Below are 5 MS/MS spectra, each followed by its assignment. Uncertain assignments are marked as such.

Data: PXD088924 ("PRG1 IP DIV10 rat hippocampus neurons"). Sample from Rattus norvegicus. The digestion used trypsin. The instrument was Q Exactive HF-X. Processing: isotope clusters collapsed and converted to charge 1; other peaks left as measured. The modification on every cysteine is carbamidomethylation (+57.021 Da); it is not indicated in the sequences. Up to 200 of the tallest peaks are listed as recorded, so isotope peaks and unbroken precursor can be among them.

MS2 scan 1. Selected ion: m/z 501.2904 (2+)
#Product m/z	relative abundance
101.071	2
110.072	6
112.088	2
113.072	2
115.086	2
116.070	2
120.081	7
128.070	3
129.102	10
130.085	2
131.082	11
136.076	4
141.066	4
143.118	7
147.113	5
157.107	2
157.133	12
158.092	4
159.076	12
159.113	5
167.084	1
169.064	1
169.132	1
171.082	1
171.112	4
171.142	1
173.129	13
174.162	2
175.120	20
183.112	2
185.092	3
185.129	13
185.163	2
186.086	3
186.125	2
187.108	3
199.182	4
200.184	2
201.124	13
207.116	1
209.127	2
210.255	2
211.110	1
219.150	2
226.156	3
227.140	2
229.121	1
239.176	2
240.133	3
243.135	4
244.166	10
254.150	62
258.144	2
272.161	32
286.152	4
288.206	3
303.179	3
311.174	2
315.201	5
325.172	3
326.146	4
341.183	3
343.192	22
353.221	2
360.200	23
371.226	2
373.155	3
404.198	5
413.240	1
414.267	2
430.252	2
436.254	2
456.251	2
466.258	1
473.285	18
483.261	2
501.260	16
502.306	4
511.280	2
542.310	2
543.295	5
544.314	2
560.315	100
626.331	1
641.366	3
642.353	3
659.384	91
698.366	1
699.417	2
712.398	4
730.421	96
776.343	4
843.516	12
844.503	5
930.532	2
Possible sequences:
1) ASLAVSLGQR - 99%
PTMs: none | Formula: C42H76N14O14 | Backbone bonds with an ion: 9 of 9 | Neutral mass: 1000.566 Da
Assignments: 175.120 is y1; 303.179 is y2; 360.200 is y3; 473.285 is y4; 560.315 is y5; 659.384 is y6; 730.421 is y7; 843.516 is y8; 930.532 is y9; 159.076 is b2; 272.161 is b3; 158.092 is y1-NH3; 286.152 is y2-NH3; 542.310 is y5-H2O; 543.295 is y5-NH3; 641.366 is y6-H2O; 642.353 is y6-NH3; 141.066 is b2-H2O; 254.150 is b3-H2O; 131.082 is a2; 244.166 is a3; 143.118 is internal AV-CO; 157.133 is internal LA-CO; 159.113 is internal VS-CO; 171.112 is internal AV; 173.129 is internal SL-CO; 183.112 is internal SL-H2O; 185.129 is internal LA; 186.086 is internal GQ; 187.108 is internal VS; 201.124 is internal SL; 240.133 is internal AVS-H2O; 258.144 is internal AVS; 371.226 is internal SLAV; 101.071 is Imm-Q; 112.088 is Imm-R-NH3

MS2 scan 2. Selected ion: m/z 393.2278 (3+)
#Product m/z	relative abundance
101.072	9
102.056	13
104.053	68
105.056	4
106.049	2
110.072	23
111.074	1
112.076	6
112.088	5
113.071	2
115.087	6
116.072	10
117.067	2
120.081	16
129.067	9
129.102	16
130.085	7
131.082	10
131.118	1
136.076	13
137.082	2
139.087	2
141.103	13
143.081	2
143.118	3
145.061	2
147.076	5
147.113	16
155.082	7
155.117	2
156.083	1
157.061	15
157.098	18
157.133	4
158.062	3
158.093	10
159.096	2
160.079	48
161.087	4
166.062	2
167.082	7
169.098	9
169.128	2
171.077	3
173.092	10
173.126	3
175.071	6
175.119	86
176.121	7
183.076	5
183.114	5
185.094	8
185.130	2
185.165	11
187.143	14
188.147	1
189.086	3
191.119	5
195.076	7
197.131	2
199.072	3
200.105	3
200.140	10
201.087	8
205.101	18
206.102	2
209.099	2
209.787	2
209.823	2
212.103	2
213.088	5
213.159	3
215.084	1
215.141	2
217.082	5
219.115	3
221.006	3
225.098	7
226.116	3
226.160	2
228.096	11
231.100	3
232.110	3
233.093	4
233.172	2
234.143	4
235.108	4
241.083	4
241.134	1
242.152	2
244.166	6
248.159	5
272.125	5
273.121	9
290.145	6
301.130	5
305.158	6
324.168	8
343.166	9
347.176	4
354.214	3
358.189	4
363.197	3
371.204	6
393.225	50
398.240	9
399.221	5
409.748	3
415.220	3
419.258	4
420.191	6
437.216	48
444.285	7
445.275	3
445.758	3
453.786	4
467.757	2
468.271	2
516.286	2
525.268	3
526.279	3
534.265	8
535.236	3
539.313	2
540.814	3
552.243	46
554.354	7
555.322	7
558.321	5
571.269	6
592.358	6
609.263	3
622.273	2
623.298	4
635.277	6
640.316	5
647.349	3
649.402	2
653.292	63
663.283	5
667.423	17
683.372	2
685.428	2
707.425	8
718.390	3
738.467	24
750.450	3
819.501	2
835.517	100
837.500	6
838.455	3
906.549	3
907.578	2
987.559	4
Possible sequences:
1) PSSAPALRPGPK - 99%
PTMs: none | Formula: C52H88N16O15 | Backbone bonds with an ion: 10 of 11 | Neutral mass: 1176.662 Da
Assignments: 147.113 is y1; 244.166 is y2; 398.240 is y4; 554.354 is y5; 667.423 is y6; 738.467 is y7; 835.517 is y8; 906.549 is y9; 453.786 is y9²⁺; 540.814 is y11²⁺; 185.094 is b2; 272.125 is b3; 343.166 is b4; 467.757 is b10²⁺; 516.286 is b11²⁺; 129.102 is y1-H2O; 130.085 is y1-NH3; 409.748 is y8-NH3²⁺; 445.275 is y9-NH3²⁺; 167.082 is b2-H2O; 157.098 is a2; 592.358 is internal PALRPG; 112.088 is Imm-R-NH3

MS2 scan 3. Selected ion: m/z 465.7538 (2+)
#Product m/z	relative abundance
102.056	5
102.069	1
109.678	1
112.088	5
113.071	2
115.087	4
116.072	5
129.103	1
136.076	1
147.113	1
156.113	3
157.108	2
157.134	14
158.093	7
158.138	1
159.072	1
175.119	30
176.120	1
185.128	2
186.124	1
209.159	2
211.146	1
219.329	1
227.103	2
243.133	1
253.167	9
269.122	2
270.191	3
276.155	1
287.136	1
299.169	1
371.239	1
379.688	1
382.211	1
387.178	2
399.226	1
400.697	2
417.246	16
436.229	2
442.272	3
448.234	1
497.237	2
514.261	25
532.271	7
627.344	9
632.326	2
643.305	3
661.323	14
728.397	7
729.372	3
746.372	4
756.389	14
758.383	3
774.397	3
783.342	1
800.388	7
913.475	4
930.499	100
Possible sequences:
1) LREDLER - 80%
Neutral mass: 929.493 Da
Assignments: 175.119 is y1; 417.246 is y3; 532.271 is y4; 661.323 is y5; 270.191 is b2; 514.261 is b4; 627.344 is b5; 756.389 is b6; 157.108 is y1-H2O; 158.093 is y1-NH3; 287.136 is y2-NH3; 643.305 is y5-H2O; 800.388 is y6-NH3; 400.697 is y6-NH3²⁺; 253.167 is b2-NH3; 382.211 is b3-NH3; 497.237 is b4-NH3; 371.239 is a3; 728.397 is a6; 930.499 is precursor; 243.133 is internal LE; 102.056 is Imm-E; 112.088 is Imm-R-NH3

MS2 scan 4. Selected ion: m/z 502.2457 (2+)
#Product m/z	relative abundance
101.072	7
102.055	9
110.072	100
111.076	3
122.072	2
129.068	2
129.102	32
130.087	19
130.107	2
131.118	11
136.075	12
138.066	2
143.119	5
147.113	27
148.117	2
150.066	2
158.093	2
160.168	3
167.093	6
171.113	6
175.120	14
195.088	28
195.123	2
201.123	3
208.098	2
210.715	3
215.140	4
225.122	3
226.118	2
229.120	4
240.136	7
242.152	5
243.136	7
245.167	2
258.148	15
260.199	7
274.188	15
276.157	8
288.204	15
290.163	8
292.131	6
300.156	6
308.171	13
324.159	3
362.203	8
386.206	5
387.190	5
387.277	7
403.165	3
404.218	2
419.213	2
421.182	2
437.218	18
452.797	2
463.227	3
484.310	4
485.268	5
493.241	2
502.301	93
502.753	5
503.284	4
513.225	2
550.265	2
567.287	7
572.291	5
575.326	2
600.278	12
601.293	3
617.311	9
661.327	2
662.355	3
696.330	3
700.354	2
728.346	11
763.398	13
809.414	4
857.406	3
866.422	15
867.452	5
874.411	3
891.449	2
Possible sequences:
1) HGIEYQEK - 99%
PTMs: none | Formula: C44H66N12O15 | Backbone bonds with an ion: 7 of 7 | Neutral mass: 1002.477 Da
Assignments: 147.113 is y1; 276.157 is y2; 404.218 is y3; 567.287 is y4; 696.330 is y5; 809.414 is y6; 866.422 is y7; 195.088 is b2; 308.171 is b3; 437.218 is b4; 600.278 is b5; 728.346 is b6; 129.102 is y1-H2O; 130.087 is y1-NH3; 258.148 is y2-H2O; 386.206 is y3-H2O; 387.190 is y3-NH3; 550.265 is y4-NH3; 290.163 is b3-H2O; 419.213 is b4-H2O; 167.093 is a2; 493.241 is precursor-H2O²⁺; 143.119 is internal GI-CO; 171.113 is internal GI; 215.140 is internal IE-CO; 243.136 is internal IE; 292.131 is internal YQ; 300.156 is internal GIE; 101.072 is Imm-Q; 102.055 is Imm-E; 110.072 is Imm-H; 136.075 is Imm-Y; 111.076 is Imm-H 13C; 130.107 is y1-H2O 13C; 148.117 is y1 13C

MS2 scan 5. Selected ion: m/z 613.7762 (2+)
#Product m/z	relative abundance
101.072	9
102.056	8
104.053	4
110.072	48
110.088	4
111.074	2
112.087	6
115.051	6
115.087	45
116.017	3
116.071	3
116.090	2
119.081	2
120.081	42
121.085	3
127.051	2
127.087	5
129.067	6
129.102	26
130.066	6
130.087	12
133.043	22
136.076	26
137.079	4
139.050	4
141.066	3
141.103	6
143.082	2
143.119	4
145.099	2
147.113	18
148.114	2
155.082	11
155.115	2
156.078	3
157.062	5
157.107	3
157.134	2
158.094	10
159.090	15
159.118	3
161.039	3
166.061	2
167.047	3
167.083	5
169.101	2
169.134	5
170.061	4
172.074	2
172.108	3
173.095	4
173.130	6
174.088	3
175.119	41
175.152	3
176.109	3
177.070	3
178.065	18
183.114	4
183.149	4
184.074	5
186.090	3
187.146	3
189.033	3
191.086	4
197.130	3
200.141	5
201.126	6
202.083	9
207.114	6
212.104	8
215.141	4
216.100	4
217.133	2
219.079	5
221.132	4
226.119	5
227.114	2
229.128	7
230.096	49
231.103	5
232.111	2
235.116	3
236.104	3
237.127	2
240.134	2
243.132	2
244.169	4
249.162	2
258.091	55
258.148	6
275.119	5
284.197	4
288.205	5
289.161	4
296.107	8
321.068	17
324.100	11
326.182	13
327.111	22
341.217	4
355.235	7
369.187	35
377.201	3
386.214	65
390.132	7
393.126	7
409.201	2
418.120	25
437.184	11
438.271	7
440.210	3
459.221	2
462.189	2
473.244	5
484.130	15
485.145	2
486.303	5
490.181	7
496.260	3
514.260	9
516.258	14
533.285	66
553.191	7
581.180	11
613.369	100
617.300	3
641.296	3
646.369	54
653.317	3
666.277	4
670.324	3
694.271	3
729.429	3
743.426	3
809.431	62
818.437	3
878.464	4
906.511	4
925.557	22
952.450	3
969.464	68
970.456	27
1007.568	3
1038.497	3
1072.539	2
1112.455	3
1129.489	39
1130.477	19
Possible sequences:
1) PCCYIFPGGR - 99%
PTMs: only the fixed ones | Formula: C54H79N15O14S2 | Backbone bonds with an ion: 8 of 9 | Neutral mass: 1225.538 Da
Assignments: 175.119 is y1; 289.161 is y3; 386.214 is y4; 533.285 is y5; 646.369 is y6; 809.431 is y7; 969.464 is y8; 1129.489 is y9; 258.091 is b2; 418.120 is b3; 581.180 is b4; 694.271 is b5; 157.107 is y1-H2O; 158.094 is y1-NH3; 369.187 is y4-NH3; 516.258 is y5-NH3; 952.450 is y8-NH3; 1112.455 is y9-NH3; 230.096 is a2; 390.132 is a3; 553.191 is a4; 666.277 is a5; 115.051 is internal GG; 127.087 is internal PG-CO; 155.082 is internal PG; 212.104 is internal PGG; 296.107 is internal CY-CO; 321.068 is internal CC; 324.100 is internal CY; 437.184 is internal CYI; 484.130 is internal CCY; 112.087 is Imm-R-NH3; 120.081 is Imm-F; 133.043 is Imm-C(cam); 136.076 is Imm-Y; 121.085 is Imm-F 13C; 137.079 is Imm-Y 13C